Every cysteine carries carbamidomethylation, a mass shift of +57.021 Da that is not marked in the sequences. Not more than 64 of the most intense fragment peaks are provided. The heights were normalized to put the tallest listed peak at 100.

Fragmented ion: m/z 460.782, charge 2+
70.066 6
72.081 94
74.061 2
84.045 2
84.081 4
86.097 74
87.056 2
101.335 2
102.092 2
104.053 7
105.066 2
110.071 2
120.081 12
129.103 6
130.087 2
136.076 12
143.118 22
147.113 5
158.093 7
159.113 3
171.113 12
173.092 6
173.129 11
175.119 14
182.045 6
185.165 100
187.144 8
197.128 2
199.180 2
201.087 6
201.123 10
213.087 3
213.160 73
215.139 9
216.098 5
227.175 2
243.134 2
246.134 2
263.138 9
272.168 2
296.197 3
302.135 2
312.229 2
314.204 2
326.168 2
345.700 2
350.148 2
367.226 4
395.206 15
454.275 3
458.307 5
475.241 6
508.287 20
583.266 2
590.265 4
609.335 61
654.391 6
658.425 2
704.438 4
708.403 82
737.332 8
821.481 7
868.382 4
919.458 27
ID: VLVTLGYR
Assignment confidence: 0.99
Formula: C43H73N11O11 | Calculated mass: 919.5491 Da | Explained intensity: 77% | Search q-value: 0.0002
Fragment matches: y1 = 175.119 | y3 = 395.206 | y4 = 508.287 | y5 = 609.335 | y6 = 708.403 | y7 = 821.481 | b2 = 213.160 | b3 = 312.229 | y1-NH3 = 158.093 | y4-NH3 2+ = 246.134 | y6-H2O 2+ = 345.700 | a2 = 185.165 | int LG-CO = 143.118 | int LG = 171.113 | int VT-CO = 173.129 | int TL-CO = 187.144 | int TL-H2O = 197.128 | int VT = 201.123 | int TL = 215.139 | imm(V) = 72.081 | imm(T) = 74.061 | imm(L/I) = 86.097 | imm(Y) = 136.076

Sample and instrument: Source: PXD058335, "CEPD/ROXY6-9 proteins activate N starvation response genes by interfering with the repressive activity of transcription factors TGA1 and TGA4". Taxonomy: Arabidopsis thaliana. The sample: strain: Col-0; material: root; treatment: biotin 150 µM, 1 h; extract: streptavidin pull-down of biotinylated proteins. For digestion, trypsin was used. Acquisition instrument: Q Exactive HF. Processing: isotope clusters collapsed and converted to charge 1; other peaks left as measured.